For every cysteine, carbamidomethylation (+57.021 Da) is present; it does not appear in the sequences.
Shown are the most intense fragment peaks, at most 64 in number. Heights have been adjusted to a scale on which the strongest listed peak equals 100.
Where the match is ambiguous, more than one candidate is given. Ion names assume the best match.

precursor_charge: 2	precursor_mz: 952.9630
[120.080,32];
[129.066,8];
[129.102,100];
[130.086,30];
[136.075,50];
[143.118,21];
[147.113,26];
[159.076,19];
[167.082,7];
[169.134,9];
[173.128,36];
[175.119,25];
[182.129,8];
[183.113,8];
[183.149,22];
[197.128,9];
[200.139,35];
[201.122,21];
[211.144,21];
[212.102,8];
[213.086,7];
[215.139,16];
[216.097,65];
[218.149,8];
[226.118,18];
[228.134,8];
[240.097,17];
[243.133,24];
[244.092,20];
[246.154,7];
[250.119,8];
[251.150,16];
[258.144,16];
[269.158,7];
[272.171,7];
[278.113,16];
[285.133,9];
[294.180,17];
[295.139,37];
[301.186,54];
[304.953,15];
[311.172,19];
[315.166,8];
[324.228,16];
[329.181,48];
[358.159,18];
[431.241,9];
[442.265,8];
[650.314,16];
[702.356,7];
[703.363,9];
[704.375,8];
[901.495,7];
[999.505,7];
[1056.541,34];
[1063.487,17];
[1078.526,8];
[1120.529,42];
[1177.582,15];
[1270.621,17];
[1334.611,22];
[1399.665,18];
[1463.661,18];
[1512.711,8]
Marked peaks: y1 +K at 147.113, y5 at 650.314, y10 at 1120.529, y12 +DV at 1334.611, y13 +E at 1463.661, b2 +SA at 159.076, b3 +G at 216.097, b4 +I at 329.181, b5 +I at 442.265, y1-18 at 129.102, y1-17 at 130.086, y2-18 at 258.144, y9-64 at 999.505, y12-64 at 1270.621, y13-64 at 1399.665, b4-18 at 311.172, a4 at 301.186, internal-GGE at 244.092, internal-IED at 358.159
Top hit: SAGIIEDVGGEVQNM[Oxidation]LEK (confidence 90%)
Modifications: oxidation on M15
Molecular formula: C79H133N21O31S
Error: -4.3 ppm
Protein match: Synaptonemal complex protein 3 (Sycp3, P70281)
Position in protein: 77-94
Taxon: Mus musculus

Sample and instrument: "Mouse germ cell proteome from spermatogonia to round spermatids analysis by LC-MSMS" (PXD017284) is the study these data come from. The biological source of the sample is Mus musculus. Sample conditions: material: male germ cells; fraction: fraction 1. The proteins were cleaved with trypsin. Mass spectrometer: Q Exactive HF. Fragmentation method: HCD.